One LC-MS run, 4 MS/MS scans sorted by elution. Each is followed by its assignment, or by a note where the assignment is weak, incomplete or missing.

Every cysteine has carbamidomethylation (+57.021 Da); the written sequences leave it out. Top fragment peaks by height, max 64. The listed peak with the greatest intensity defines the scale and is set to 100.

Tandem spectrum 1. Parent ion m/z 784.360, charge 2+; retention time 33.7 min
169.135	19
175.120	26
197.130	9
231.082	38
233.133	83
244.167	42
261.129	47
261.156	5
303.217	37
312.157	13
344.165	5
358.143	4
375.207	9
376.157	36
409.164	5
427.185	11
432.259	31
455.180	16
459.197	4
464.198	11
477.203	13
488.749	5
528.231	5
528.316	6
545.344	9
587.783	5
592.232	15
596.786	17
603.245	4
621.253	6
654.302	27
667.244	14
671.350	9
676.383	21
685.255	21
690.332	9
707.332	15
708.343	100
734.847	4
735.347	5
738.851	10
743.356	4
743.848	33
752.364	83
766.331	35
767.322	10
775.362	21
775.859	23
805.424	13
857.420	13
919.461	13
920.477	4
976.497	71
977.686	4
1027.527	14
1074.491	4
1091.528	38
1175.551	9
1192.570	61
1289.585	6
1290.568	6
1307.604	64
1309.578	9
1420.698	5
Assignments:
175.120,y1
197.130,b2-CH4SO
233.133,a2
261.129,b2
303.217,y2
312.157,b3-CH4SO
358.143,b3-H2O
376.157,b3
432.259,y3
459.197,b4-H2O
477.203,b4
488.749,y8^2+
528.231,b5-CH4SO
528.316,y4-NH3
545.344,y4
587.783,y10-H2O^2+
592.232,b5
596.786,y10^2+
654.302,y11^2+
676.383,y5
752.364,p-CH4SO^2+
775.362,p-H2O^2+
775.859,p-NH3^2+
805.424,y6
919.461,y7
976.497,y8
1074.491,y9-NH3
1091.528,y9
1175.551,y10-NH3
1192.570,y10
1289.585,y11-H2O
1290.568,y11-NH3
1307.604,y11
1420.698,y12
Sequences that fit:
* M[Oxidation]LDTDGNEMIEKR - 99%

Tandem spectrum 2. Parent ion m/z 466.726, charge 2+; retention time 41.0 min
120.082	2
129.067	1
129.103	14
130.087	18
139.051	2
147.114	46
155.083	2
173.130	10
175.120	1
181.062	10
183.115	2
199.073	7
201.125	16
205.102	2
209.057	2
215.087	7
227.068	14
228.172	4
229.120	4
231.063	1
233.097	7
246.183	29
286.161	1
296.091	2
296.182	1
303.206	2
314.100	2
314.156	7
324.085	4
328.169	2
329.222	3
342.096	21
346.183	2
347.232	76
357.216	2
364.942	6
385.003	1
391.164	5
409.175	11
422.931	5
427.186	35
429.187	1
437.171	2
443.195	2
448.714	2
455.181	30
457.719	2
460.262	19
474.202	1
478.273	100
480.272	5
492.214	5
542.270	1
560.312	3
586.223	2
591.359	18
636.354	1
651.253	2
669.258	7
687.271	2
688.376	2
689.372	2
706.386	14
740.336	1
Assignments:
129.103,y1-H2O
130.087,y1-NH3
147.114,y1
173.130,internal-TV-CO
183.115,internal-TV-H2O
199.073,a2
201.125,internal-TV
205.102,internal-MT-CO
209.057,b2-H2O
215.087,internal-MT-H2O
227.068,b2
228.172,y2-H2O
229.120,internal-DL
231.063,internal-DD
233.097,internal-MT
246.183,y2
296.182,y5^2+
314.100,a3
324.085,b3-H2O
328.169,internal-LMT-H2O
329.222,y3-H2O
342.096,b3
346.183,internal-LMT
347.232,y3
427.186,a4
437.171,b4-H2O
455.181,b4
457.719,p-H2O^2+
460.262,y4-H2O
478.273,y4
586.223,b5
591.359,y5
669.258,b6-H2O
687.271,b6
688.376,y6-H2O
706.386,y6
Sequences that fit:
* [Gln->pyro-Glu]-QDDLMTVK - 99%

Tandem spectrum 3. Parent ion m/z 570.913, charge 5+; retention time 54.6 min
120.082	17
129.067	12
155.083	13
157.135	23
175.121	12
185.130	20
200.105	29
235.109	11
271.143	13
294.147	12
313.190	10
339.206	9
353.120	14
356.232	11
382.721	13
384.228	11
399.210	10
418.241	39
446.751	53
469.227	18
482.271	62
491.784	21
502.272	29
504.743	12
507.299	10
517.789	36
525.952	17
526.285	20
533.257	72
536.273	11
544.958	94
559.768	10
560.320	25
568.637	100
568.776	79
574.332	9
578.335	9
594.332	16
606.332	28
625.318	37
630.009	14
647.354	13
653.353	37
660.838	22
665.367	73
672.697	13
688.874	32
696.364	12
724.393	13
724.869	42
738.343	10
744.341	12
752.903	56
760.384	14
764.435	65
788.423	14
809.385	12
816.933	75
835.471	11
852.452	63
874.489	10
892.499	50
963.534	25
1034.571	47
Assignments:
129.067,internal-AG
155.083,internal-PG
157.135,internal-LA-CO
175.121,y1
185.130,internal-LA
200.105,internal-AGA
271.143,internal-AGAA
313.190,internal-AAAV
339.206,internal-GPLA
491.784,y9^2+
502.272,y14^3+
507.299,internal-PGPLAA
525.952,y15^3+
526.285,y15^3+ isotope
544.958,y16^3+
560.320,y10^2+
568.637,y17^3+
594.332,b7
606.332,y18^3+
630.009,y19^3+
647.354,b8-H2O
653.353,y11^2+
665.367,b8
672.697,y21^3+
688.874,y12^2+
724.393,y13^2+
752.903,y14^2+
764.435,b9
788.423,y15^2+
816.933,y16^2+
835.471,b10
852.452,y17^2+
874.489,b11-H2O
892.499,b11
963.534,b12
1034.571,b13
Sequences that fit:
* SPGPLAAAVAGAALAGAGAAWHHSRVSVAAR - 75%
* PSGPLAAAVAGAALAGAGAAWHHSRVSVAAR - 25%
These differ by one swap of neighbours.

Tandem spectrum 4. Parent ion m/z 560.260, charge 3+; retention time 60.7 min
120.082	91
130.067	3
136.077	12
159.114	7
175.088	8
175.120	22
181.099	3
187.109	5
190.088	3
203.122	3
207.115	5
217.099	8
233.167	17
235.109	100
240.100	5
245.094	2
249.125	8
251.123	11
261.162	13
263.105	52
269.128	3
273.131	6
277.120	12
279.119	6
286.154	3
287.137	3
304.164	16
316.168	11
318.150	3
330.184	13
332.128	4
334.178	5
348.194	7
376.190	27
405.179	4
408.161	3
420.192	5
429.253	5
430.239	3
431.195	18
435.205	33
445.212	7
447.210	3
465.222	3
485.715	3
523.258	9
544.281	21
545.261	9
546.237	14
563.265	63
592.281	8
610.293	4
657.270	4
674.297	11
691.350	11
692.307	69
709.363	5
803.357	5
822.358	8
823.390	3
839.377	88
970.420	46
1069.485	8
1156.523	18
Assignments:
120.082,immonium F
159.114,internal-SV-CO
175.120,y1
187.109,internal-SV
233.167,internal-FL-CO
235.109,a2
245.094,b2-H2O
249.125,internal-FE-CO
251.123,internal-MF-CO
261.162,internal-FL
263.105,b2
273.131,y4-H2O^2+
277.120,internal-FE
279.119,internal-MF
286.154,y2-H2O
287.137,y2-NH3
304.164,y2
316.168,internal-FSV-H2O
318.150,internal-SVM
334.178,internal-FSV
348.194,a3
376.190,b3
405.179,internal-FEQ
408.161,internal-MFE
420.192,y6^2+
435.205,y3
465.222,internal-FSVM
485.715,y7^2+
523.258,b4
546.237,y4-NH3
563.265,y4
592.281,b5-H2O
610.293,b5
674.297,y5-H2O
691.350,b6-H2O
692.307,y5
709.363,b6
822.358,y6-NH3
839.377,y6
970.420,y7
1069.485,y8
1156.523,y9
Sequences that fit:
* DFLFSVMFEQMER - 99%

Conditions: Sample species: Homo sapiens. Digestion enzyme: trypsin. Fragmentation was done with HCD.